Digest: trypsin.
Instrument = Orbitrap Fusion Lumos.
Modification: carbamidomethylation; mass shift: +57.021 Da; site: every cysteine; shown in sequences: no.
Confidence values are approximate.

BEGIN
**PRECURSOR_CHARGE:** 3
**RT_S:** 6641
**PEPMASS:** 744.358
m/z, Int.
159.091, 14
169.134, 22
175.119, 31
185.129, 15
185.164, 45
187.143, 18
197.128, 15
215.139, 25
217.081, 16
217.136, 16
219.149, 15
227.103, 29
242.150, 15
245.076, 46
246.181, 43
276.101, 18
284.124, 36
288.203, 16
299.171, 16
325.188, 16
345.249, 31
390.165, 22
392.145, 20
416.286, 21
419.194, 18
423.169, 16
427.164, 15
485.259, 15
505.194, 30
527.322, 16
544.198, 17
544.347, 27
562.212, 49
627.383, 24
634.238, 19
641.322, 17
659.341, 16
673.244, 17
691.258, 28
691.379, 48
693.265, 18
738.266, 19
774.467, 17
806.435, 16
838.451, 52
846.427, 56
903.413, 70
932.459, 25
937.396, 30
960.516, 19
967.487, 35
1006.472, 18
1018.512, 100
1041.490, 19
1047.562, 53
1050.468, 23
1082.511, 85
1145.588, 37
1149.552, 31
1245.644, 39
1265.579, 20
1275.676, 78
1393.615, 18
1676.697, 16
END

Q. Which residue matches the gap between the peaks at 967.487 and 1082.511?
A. The two peaks differ by 115.024; this matches aspartate (D), residue mass 115.027.

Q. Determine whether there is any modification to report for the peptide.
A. Modified: yes (oxidation on M14).

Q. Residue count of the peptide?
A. 19 residues.

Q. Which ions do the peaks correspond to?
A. a2 185.164, y2 246.181, internal GPE 284.124, internal QAV 299.171, y3 345.249, internal PEY 390.165, internal DEF 392.145, y4 416.286, internal FM[Oxidation]Q 423.169, internal PEYD 505.194, y5-17 527.322, y5 544.347, y6-64 627.383, internal PEYDE 634.238, b6-18 641.322, b6 659.341, y6 691.379, y7 838.451, b8 903.413, y8 967.487, b9 1050.468, y9 1082.511, b10 1149.552, b12 1393.615

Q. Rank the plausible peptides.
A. LVGPEYDEFVDEFM[Oxidation]QAVVK [0.99]

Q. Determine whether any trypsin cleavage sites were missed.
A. Missed cleavages: none.